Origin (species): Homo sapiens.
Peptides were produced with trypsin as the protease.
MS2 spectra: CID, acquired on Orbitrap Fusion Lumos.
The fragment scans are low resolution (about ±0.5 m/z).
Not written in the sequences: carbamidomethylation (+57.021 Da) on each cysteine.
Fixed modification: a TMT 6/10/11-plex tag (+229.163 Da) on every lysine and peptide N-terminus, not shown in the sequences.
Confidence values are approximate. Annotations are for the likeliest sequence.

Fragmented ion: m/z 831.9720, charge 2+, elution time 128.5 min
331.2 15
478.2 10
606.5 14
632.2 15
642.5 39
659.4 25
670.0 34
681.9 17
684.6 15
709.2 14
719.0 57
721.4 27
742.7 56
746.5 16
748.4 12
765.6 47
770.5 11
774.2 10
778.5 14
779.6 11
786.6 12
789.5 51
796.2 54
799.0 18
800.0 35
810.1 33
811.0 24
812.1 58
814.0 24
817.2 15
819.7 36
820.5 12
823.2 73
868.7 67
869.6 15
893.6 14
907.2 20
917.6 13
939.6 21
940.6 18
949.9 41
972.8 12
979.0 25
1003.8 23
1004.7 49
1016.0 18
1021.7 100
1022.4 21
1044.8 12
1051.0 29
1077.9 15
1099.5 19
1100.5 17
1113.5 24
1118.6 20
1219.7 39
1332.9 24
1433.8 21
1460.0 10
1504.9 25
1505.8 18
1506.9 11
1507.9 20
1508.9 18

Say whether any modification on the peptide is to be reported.
No modification to report.

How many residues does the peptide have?
Residues: 13.

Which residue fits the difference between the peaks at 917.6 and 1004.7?
The step is 87.1; serine (S) has residue mass 87.0 and matches it.

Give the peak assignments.
331.2 [b1]; 642.5 [y6]; 659.4 [b4]; 746.5 [b5]; 770.5 [y7]; 823.2 [parent-H2O²⁺]; 893.6 [b6]; 917.6 [y8]; 1004.7 [y9]; 1021.7 [b7]; 1118.6 [y10 or b8]; 1219.7 [y11]; 1332.9 [y12]

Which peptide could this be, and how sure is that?
TLTNSFQPSLLGR
Est. probability: 99%
Alternatives: none close

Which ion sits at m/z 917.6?
At m/z 917.6: y8, corresponding to the last 8 residues (FQPSLLGR), charge 1+.

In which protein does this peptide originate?
Double-stranded RNA-specific adenosine deaminase (ADAR, P55265), residues 854 to 866.

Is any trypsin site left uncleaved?
No missed sites.

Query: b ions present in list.
b1, b4, b5, b6 and b7.